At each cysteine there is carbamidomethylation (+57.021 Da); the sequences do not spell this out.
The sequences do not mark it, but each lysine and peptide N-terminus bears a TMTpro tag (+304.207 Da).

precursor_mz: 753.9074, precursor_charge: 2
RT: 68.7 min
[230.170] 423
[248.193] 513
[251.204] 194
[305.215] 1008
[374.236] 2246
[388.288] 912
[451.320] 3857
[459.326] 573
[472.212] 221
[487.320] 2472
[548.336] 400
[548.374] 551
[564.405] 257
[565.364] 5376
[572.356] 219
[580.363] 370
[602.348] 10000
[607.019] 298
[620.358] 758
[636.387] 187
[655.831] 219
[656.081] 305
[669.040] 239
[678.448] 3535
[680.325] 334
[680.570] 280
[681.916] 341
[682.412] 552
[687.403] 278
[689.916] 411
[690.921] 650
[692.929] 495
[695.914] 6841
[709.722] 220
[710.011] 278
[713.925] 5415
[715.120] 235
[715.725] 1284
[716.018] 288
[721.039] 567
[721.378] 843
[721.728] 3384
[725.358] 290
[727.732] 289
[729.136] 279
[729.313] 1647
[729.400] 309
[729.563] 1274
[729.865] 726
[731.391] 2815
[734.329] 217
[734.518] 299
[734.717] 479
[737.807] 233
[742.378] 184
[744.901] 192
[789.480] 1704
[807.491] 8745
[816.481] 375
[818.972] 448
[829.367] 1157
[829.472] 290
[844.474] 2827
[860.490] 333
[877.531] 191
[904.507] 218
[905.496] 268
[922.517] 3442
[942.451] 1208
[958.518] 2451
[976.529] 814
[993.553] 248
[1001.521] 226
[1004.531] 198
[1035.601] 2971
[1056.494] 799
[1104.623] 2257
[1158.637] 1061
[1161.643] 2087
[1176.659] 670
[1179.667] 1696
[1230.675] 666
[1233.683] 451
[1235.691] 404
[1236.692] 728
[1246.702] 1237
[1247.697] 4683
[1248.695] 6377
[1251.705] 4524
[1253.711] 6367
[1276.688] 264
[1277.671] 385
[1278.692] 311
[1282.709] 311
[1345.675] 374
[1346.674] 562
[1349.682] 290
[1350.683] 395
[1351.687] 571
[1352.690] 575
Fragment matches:
451.320  y1
565.364  y2
678.448  y3
807.491  y4
922.517  y5
1035.601  y6
472.212  b1
829.367  b4
942.451  b5
1056.494  b6
548.336  y2-NH3
789.480  y4-H2O
904.507  y5-H2O
905.496  y5-NH3
487.320  b2-H3PO4
602.348  b3-H3PO4
731.391  b4-H3PO4
844.474  b5-H3PO4
958.518  b6-H3PO4
744.901  prec-H2O^2
305.215  intact tag
Top candidate: S[+79.9663]IDEINK
P(correct): 99%
Alternatives: none in contention
Theoretical neutral mass: 1505.7988 Da
Precursor error: +1.0 ppm
Intensity explained: 42%
Cleavages seen: 6 of 6
Residues whose order the peaks leave open: none

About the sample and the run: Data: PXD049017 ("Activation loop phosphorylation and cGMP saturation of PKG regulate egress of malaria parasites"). Sample source (organism): Plasmodium falciparum 3D7. Sample conditions: strain: 3D7; material: schizonts; treatment: compound 2 for 2 h then washout for 15 min; extract: phosphopeptides (SMOAC TiO2 and Fe-NTA), high pH reversed-phase fraction; tmt mix: PKG-GFP control, pkg T695A and pkg T695E lines (rapamycin treated), 3 biological x 2 technical replicates; fraction: 4. Enzyme used for proteolysis: trypsin. Acquisition details: instrument Orbitrap Eclipse, fragmentation CID.